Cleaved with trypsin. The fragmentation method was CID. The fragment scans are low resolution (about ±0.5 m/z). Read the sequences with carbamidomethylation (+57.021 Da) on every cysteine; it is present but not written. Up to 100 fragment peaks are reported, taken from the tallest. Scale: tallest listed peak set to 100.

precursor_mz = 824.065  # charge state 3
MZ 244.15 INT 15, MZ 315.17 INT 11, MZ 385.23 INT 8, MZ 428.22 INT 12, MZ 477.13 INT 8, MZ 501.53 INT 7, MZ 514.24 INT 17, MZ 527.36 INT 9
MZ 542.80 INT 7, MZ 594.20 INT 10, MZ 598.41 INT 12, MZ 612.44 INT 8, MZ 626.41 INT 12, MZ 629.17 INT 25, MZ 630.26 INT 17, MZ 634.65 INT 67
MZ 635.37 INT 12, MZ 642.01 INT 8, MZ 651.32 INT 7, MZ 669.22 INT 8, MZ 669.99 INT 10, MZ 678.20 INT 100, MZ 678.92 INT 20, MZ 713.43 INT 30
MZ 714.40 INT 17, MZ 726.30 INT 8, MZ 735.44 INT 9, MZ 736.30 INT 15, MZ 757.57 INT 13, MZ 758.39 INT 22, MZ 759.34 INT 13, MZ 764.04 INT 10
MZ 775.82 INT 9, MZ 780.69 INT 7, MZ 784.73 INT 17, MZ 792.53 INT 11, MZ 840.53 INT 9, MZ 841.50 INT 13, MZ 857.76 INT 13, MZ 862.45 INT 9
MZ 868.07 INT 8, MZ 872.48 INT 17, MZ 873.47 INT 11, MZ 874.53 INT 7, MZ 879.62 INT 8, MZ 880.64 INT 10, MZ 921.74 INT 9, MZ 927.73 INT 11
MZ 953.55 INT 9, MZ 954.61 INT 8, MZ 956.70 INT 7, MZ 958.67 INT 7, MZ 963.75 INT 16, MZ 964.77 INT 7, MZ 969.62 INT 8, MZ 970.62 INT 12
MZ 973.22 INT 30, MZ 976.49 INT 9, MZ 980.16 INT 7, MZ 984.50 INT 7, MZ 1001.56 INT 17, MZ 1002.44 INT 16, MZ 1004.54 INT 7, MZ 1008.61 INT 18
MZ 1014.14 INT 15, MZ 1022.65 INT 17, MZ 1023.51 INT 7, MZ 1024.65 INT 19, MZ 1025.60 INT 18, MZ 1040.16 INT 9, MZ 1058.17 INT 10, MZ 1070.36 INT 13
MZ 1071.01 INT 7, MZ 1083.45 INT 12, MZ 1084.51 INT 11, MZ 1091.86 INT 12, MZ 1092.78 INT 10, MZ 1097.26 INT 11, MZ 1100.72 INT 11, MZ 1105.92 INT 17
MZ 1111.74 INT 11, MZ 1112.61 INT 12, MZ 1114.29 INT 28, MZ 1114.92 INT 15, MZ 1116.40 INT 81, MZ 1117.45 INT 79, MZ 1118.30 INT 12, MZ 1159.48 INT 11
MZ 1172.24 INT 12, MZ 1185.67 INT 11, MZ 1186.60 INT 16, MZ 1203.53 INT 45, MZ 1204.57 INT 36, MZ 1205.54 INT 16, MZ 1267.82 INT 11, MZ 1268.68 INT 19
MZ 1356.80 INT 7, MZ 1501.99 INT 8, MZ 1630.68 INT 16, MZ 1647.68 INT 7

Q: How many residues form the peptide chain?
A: Length: 21 residues.

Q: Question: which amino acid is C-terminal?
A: Lysine (K).

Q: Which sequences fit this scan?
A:
1) RVEEDENEDSPSNQKWVLAPK 99%

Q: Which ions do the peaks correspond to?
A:
m/z 244.15: y2
m/z 315.17: y3
m/z 385.23: b3
m/z 428.22: y4
m/z 501.53: b8²⁺
m/z 514.24: b4
m/z 527.36: y5
m/z 629.17: b5
m/z 634.65: y11²⁺
m/z 642.01: b11-H2O²⁺
m/z 678.20: y12²⁺
m/z 713.43: y6
m/z 714.40: y6 isotope
m/z 735.44: y13²⁺
m/z 758.39: b6
m/z 759.34: b6 isotope
m/z 841.50: y7
m/z 872.48: b7
m/z 873.47: b7 isotope
m/z 879.62: b15²⁺
m/z 921.74: y16²⁺
m/z 969.62: y8
m/z 984.50: b8-NH3
m/z 1001.56: b8
m/z 1114.29: b19²⁺
m/z 1116.40: b9
m/z 1203.53: b10
m/z 1204.57: b10 isotope
m/z 1267.82: y11